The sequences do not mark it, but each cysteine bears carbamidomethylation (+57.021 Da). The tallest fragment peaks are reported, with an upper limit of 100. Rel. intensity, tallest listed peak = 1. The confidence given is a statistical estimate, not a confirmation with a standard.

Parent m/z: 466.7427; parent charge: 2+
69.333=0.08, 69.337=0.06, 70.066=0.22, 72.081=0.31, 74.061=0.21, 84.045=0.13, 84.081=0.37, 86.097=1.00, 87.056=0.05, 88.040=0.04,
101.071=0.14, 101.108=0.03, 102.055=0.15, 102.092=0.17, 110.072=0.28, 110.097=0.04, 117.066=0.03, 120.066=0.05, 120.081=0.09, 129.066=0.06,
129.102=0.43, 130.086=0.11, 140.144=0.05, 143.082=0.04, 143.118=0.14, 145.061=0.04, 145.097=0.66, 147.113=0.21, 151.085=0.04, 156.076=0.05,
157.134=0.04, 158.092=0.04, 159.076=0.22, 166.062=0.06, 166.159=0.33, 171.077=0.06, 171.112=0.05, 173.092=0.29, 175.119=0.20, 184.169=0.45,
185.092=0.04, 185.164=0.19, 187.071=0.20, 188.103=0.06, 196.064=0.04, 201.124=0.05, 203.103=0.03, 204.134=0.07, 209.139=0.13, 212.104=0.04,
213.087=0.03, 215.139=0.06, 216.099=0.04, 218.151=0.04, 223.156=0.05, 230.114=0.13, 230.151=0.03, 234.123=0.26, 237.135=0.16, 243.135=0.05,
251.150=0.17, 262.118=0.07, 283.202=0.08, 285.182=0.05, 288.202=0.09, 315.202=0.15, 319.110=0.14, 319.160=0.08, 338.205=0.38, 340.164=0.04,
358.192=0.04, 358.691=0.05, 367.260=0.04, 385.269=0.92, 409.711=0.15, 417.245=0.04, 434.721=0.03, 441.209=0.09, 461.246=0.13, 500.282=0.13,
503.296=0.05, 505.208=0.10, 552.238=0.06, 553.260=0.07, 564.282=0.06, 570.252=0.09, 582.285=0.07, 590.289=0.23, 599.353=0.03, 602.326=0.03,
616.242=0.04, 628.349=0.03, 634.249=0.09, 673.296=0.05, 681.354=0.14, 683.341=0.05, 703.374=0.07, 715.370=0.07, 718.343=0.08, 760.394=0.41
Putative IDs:
1) TAGLENTAR 0.99
Modified residues: none
Formula: C37H65N13O15
Calculated monoisotopic mass: 931.4723 Da
Error: -1.6 ppm
Intensity explained: 28%
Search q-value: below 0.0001
Measured neutral mass: 931.471 Da
Annotation: 86.097 [immonium L/I], 145.097 [a2], 760.394 [y7], 173.092 [b2], 590.289 [y5], 74.061 [a1], 175.119 [y1], 102.055 [immonium E], 230.114 [b3], 461.246 [y4], 84.045 [immonium E-18], 703.374 [y6], 87.056 [immonium N], 212.104 [b3-18], 158.092 [y1-17]

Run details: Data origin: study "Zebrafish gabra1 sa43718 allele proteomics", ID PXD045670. In terms of species, the sample is from Danio rerio. The proteins underwent trypsin digestion. Acquired on Q Exactive.